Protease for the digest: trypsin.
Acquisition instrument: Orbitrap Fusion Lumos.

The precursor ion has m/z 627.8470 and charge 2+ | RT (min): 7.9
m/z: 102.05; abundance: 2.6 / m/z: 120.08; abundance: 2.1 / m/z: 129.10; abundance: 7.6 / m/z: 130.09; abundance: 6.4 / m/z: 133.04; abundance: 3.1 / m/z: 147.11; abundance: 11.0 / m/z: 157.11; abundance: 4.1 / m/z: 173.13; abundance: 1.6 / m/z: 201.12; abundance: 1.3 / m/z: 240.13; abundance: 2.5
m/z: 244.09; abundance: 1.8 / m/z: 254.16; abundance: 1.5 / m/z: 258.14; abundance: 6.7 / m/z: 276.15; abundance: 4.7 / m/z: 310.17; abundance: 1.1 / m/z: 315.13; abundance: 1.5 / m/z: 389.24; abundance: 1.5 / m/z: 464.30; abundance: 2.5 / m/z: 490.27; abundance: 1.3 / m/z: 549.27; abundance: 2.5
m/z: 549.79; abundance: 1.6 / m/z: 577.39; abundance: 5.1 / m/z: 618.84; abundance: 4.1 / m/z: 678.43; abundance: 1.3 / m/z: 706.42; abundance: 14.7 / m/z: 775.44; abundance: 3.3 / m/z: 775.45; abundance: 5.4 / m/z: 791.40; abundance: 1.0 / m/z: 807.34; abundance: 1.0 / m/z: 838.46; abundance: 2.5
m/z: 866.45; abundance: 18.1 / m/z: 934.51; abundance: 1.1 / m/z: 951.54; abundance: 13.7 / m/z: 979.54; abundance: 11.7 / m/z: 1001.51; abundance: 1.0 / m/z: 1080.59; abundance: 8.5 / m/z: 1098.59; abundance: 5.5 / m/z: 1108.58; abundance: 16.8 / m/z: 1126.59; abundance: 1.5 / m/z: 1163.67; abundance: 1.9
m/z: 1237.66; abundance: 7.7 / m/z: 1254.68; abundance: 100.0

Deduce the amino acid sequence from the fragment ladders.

In neutral form, the 2+ precursor at m/z 627.8470 has a mass of 1253.679 Da.

y series read C-terminus first; origin at water plus a proton (19.018):
y1 147.11: +128.09 = K
y2 276.15: +129.04 = E
y3 389.24: +113.09 = L/I
y4 549.27: +160.03 = C(+57.02)
y6 791.40: +242.13 = a gap that could be E + L/I, or K + N
y? 1098.59: +307.19 = a gap (residues unknown)
Gap from the last y ion to MH+: 156.10 = R

b series | from N-terminus | start H+ (1.007):
b2 254.16: +253.15 = a gap that could be P + R
b4 464.30: +210.14 = a gap that could be L/I + P
b5 577.39: +113.09 = L/I
b6 706.42: +129.03 = E
b7 866.45: +160.03 = C(+57.02)
b8 979.54: +113.09 = L/I
b9 1108.58: +129.04 = E
Delta mass, final b ion to full peptide (MH+ minus water): 128.10 = K

Joining the ladders at b 254.16 and y 1098.59: 97.06 = P

These singly charged ions give only part of the sequence: RP(210.14 Da)LEC(+57.02)LEK. L = Leu or Ile.

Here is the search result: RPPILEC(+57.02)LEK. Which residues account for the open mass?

PI weighs 210.137, for the gap of 210.14.
Whole peptide: calculated 1253.680 Da, measured 1253.679.

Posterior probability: 99%
Interpreted peaks: 1254.68 (precursor), 866.45 (b7), 1108.58 (b9), 706.42 (b6), 951.54 (a8), 979.54 (b8), 147.11 (y1), 1080.59 (a9), 129.10 (y1-H2O), 258.14 (y2-H2O), 130.09 (y1-NH3), 1098.59 (y9), 577.39 (b5), 276.15 (y2), 618.84 (precursor-H2O(2+)), 133.04 (immonium C(cam)), 102.05 (immonium E), 549.27 (y4), 464.30 (b4), 838.46 (a7), 549.79 (y9(2+)), 389.24 (y3), 254.16 (b2), 490.27 (b8(2+)), 678.43 (a6), 791.40 (y6)